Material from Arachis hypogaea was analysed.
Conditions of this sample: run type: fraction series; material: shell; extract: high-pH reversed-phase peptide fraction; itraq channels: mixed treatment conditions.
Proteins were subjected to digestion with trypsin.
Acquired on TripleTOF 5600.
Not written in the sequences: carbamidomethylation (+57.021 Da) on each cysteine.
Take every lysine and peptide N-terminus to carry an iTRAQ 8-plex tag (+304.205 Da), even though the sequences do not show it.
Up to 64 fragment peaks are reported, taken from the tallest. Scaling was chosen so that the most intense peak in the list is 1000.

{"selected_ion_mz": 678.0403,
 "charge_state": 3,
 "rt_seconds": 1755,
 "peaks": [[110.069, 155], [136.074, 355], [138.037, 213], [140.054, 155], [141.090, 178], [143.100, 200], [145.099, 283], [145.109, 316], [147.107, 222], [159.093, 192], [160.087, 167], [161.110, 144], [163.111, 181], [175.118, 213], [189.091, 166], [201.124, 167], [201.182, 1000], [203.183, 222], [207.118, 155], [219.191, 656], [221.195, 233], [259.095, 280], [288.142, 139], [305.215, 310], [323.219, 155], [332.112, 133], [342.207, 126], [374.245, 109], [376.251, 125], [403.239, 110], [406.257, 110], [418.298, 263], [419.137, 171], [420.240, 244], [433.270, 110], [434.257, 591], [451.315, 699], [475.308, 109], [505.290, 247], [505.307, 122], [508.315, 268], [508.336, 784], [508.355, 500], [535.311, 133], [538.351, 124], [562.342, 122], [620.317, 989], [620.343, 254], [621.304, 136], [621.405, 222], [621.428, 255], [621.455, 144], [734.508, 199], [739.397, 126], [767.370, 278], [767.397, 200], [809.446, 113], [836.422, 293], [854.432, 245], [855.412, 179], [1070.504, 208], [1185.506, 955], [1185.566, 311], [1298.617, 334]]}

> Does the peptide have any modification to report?
No reportable modification.

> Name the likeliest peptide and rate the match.
EADFSTDDIILGK
Estimated confidence: 0.99
Alternative assignments: none in contention

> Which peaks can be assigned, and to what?
ion	m/z
y1	451.315
y2	508.336
y3	621.428
y4	734.508
b1	434.257
b2	505.290
b3	620.317
b4	767.397
b5	854.432
b7	1070.504
b8	1185.506
b9	1298.617
b5-H2O	836.422
a1	406.257
a4	739.397
int(TDD)	332.112
intact tag	305.215

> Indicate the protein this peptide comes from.
NAD-dependent epimerase/dehydratase domain-containing protein (Ahy_A02g009633, A0A445EHL4), residues 367 to 379; number of other genes with the same peptide: 1.

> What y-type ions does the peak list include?
y1, y2, y3 and y4.

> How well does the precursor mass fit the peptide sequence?
The calculated value is m/z 678.0401, and the resulting error is +0.3 ppm.

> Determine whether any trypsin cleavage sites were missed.
The peptide contains none.